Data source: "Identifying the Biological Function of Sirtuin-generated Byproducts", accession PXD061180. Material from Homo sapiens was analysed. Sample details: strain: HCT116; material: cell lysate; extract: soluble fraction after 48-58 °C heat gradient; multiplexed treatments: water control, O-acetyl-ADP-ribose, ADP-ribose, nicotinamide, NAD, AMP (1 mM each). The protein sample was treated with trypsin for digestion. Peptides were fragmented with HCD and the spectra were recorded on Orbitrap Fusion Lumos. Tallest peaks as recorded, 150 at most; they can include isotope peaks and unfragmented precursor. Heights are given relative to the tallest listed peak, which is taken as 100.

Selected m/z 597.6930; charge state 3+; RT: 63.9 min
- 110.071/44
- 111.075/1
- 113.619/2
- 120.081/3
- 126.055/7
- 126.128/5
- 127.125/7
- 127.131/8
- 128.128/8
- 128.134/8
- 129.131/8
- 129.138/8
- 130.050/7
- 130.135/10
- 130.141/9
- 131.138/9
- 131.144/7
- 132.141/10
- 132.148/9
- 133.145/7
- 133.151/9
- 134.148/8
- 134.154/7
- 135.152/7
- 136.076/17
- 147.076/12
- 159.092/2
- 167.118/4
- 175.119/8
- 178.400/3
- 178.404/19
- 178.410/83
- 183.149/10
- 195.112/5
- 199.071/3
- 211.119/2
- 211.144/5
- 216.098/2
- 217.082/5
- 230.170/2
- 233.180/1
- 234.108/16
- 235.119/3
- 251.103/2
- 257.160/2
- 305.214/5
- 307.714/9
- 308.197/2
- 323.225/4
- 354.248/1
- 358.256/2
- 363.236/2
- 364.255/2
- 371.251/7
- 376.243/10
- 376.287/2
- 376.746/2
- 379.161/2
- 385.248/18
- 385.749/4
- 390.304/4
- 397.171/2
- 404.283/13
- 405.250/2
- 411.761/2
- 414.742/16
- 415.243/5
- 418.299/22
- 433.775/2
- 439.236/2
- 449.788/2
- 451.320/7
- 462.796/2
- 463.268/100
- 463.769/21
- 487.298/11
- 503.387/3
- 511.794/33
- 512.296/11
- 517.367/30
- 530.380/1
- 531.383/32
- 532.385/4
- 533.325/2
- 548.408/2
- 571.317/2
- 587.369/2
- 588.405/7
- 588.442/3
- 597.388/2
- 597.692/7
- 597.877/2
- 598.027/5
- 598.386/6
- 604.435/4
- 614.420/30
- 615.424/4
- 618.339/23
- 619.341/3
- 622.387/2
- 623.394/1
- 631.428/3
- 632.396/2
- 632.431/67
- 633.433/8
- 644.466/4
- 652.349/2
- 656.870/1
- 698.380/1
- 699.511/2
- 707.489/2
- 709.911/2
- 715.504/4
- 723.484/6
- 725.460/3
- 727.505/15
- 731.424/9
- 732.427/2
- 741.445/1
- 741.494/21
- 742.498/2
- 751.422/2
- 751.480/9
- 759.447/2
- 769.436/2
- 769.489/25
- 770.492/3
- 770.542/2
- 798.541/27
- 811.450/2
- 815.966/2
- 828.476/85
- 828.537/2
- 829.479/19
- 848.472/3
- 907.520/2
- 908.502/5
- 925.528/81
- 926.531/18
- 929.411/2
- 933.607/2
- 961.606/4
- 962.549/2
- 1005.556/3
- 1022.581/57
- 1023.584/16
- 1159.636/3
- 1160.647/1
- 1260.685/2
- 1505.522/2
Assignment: (+304.21)-LLTHPPPIMGGVVR 99%
PTMs: a TMTpro tag on the N-terminus; Theoretical neutral mass: 1790.0561 Da; Matched intensity: 72%; Bonds covered: 12 of 13; Protein: E3 ubiquitin-protein ligase HUWE1 (HUWE1, Q7Z6Z7); Species: Homo sapiens; Observed mass: 1790.057 Da
Annotation: 110.071 H immonium, 111.075 H immonium iso1, 126.128 tag reporter, 127.125 tag reporter, 127.131 tag reporter, 128.128 tag reporter, 128.134 tag reporter, 129.131 tag reporter, 129.138 tag reporter, 130.135 tag reporter, 130.141 tag reporter, 131.138 tag reporter, 131.144 tag reporter, 132.141 tag reporter, 132.148 tag reporter, 133.145 tag reporter, 133.151 tag reporter, 134.148 tag reporter, 134.154 tag reporter, 135.152 tag reporter, 167.118 PP-CO internal, 175.119 y1, 183.149 PI-CO internal, 195.112 PP internal, 211.144 PI internal, 235.119 HP internal, 257.160 y2-NH3, 305.214 whole tag, 308.197 PPI internal, 376.243 b4-H2O^2, 376.746 b4-H2O^2 iso1, 385.248 b4^2, 385.749 b4^2 iso1, 390.304 a1, 405.250 PPPI internal, 414.742 y8^2, 415.243 y8^2 iso1, 418.299 b1, 433.775 b5^2, 439.236 PPIM internal, 463.268 y9^2, 463.769 y9^2 iso1, 487.298 y5, 503.387 a2, 511.794 y10^2, 512.296 y10^2 iso1, 531.383 b2, 532.385 b2 iso1, 587.369 b8^2, 597.692 precursor^3, 598.027 precursor^3 iso1, 604.435 a3, 614.420 b3-H2O, 615.424 b3-H2O iso1, 618.339 y6, 619.341 y6 iso1, 632.431 b3, 633.433 b3 iso1, 709.911 b11^2, 731.424 y7, 732.427 y7 iso1, 741.494 a4, 742.498 a4 iso1, 751.480 b4-H2O, 759.447 b12^2, 769.489 b4, 770.492 b4 iso1, 811.450 y8-NH3, 828.476 y8, 829.479 y8 iso1, 908.502 y9-NH3, 925.528 y9, 926.531 y9 iso1, 1005.556 y10-NH3, 1022.581 y10, 1023.584 y10 iso1, 1159.636 y11, 1160.647 y11 iso1, 1260.685 y12